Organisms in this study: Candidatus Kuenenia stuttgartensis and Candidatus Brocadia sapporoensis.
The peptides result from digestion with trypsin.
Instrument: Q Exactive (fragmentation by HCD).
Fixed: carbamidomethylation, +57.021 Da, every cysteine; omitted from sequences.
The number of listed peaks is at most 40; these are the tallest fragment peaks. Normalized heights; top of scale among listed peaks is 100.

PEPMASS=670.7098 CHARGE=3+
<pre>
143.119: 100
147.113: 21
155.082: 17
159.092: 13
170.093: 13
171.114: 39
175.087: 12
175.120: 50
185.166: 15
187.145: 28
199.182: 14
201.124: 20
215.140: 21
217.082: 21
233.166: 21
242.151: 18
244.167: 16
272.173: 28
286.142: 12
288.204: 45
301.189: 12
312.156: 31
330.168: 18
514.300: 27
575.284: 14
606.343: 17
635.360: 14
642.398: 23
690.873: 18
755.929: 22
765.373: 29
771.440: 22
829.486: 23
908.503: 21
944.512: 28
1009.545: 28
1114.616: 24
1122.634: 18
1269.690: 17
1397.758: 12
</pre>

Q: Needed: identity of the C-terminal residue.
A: R, that is, arginine.

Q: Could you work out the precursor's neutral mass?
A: Using (m/z − 1.00728) × 3, the mass is 2009.108 Da.

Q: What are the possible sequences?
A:
#1 AVDTLIQFLTHEKPEIR: near certain, 99%

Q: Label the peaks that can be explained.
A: 143.119 [a2], 175.120 [y1], 288.204 [y2], 171.114 [b2], 312.156 [internal-DTL-H2O], 187.145 [internal-TL-CO], 1009.545 [y8], 514.300 [y4], 642.398 [y5], 755.929 [y12++], 771.440 [y6], 217.082 [internal-DT], 908.503 [y7], 215.140 [internal-TL], 242.151 [internal-IQ], 1122.634 [y9], 330.168 [internal-DTL], 690.873 [y11-NH3++], 1269.690 [y10], 635.360 [y10++], 286.142 [b3], 1397.758 [y11]